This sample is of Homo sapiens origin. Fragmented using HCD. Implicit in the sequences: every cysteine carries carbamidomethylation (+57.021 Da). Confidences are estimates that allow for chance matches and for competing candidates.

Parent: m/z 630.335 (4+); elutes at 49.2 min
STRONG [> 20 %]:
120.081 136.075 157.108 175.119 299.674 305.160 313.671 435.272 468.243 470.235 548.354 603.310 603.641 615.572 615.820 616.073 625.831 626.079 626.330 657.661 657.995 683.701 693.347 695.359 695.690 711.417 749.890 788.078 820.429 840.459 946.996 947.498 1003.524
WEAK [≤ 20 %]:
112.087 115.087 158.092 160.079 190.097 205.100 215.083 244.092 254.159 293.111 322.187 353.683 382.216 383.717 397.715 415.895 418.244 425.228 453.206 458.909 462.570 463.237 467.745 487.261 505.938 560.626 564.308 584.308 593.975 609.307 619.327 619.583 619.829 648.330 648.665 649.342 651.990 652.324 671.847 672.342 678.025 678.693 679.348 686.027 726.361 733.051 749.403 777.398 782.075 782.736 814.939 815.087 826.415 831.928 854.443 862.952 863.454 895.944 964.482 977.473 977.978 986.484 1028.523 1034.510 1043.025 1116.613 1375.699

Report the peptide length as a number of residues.
It has 20 residues.

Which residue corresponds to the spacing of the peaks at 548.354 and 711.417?
The difference is 163.063, which corresponds to tyrosine (Y), residue mass 163.063.

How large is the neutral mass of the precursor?
(m/z − 1.00728) × 4 = 2517.311 Da.

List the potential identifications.
RPTDRPAPPREEIYEYIIFR
Assignment confidence: very high
Other possibilities: none

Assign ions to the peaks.
175.12 is y_1, 322.19 is y_2, 435.27 is y_3, 548.35 is y_4, 711.42 is y_5, 840.46 is y_6, 1003.52 is y_7, 1116.61 is y_8, 862.95 is y_13²⁺, 947.00 is y_15²⁺, 683.70 is y_16³⁺, 788.08 is y_19³⁺, 254.16 is b_2, 470.24 is b_4, 626.33 is b_5, 313.67 is b_5²⁺, 397.72 is b_7²⁺, 382.22 is b_10³⁺, 425.23 is b_11³⁺, 468.24 is b_12³⁺, 505.94 is b_13³⁺, 603.31 is b_15³⁺, 657.66 is b_16³⁺, 695.36 is b_17³⁺, 733.05 is b_18³⁺, 782.08 is b_19³⁺, 157.11 is y_1-H2O, 158.09 is y_1-NH3, 305.16 is y_2-NH3, 418.24 is y_3-NH3, 854.44 is y_13-NH3²⁺, 453.21 is b_4-NH3, 609.31 is b_5-NH3, 353.68 is b_6-NH3²⁺, 777.40 is b_7-NH3, 564.31 is b_10-NH3²⁺, 693.35 is b_12-NH3²⁺, 749.40 is b_13-H2O²⁺, 749.89 is b_13-NH3²⁺, 895.94 is b_15-NH3²⁺, 977.47 is b_16-NH3²⁺, 625.83 is prec-H2O⁴⁺, 626.08 is prec-NH3⁴⁺, 293.11 is int. YE, 112.09 is Imm-R-NH3, 120.08 is Imm-F, 136.08 is Imm-Y, 603.64 is b_15³⁺ iso1, 658.00 is b_16³⁺ iso1, 695.69 is b_17³⁺ iso1, 863.45 is y_13²⁺ iso1, 947.50 is y_15²⁺ iso1, 977.98 is b_16-NH3²⁺ iso1

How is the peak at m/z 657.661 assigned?
The ion b_16³⁺ accounts for m/z 657.661: the first 16 residues (RPTDRPAPPREEIYEY), charge 3+.

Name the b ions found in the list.
b2, b4, b5, b7, b10, b11, b12, b13, b15, b16, b17, b18 and b19.

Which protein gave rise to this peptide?
Protein LSM14 homolog B (LSM14B, Q9BX40), residues 51 to 70.

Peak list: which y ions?
y1, y2, y3, y4, y5, y6, y7, y8, y13, y15, y16 and y19.